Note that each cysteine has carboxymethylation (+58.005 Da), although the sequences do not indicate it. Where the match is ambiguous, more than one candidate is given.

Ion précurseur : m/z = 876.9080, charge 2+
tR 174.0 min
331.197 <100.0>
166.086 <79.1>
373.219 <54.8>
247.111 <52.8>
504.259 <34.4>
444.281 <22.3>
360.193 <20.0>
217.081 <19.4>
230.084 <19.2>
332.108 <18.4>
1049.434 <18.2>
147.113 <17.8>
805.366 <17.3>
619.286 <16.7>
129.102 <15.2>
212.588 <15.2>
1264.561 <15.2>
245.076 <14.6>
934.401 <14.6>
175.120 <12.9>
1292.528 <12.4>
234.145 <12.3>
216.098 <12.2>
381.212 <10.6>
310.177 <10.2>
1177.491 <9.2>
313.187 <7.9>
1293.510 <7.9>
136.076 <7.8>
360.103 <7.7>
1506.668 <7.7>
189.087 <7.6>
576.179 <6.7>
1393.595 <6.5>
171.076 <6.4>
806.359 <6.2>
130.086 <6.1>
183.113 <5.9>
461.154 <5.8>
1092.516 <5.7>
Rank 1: VM[Oxidation]LEGDSEEM[Oxidation]GVIPSK [99%]
Elemental formula: C72H121N17O29S2; Explained intensity: 41%; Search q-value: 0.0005; Protein: Discs large MAGUK scaffold protein 2 (DLG2, A0A2R8MHT5); Organism: Callithrix jacchus; Neutral mass: 1751.801 Da; Residues the ladder does not order: V1-M2, G5-D6, S7-V12
Assigned peaks: 147.113 -> y1; 234.145 -> y2; 331.197 -> y3; 444.281 -> y4; 1092.516 -> y10; 1264.561 -> y12; 247.111 -> b2; 360.193 -> b3; 129.102 -> y1-H2O; 130.086 -> y1-NH3; 313.187 -> y3-H2O; 183.113 -> b2-CH4SO; 332.108 -> int. DSE; 461.154 -> int. DSEE

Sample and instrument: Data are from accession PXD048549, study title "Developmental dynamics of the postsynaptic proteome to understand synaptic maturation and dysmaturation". The study's record names Callithrix jacchus and Mus musculus. Postsynaptic density purified by differential and sucrose gradient centrifugation; reduction, carboxymethylation, desalting, trypsin digestion; nano-LC C18 250 min gradient on Q Exactive HF-X, positive mode, top-10 data-dependent acquisition, label-free quantification. Experimental condition: health: normal; time: adult; extract: postsynaptic density fraction. Proteolysis was carried out with trypsin. Spectra from Q Exactive HF-X, fragmentation method HCD.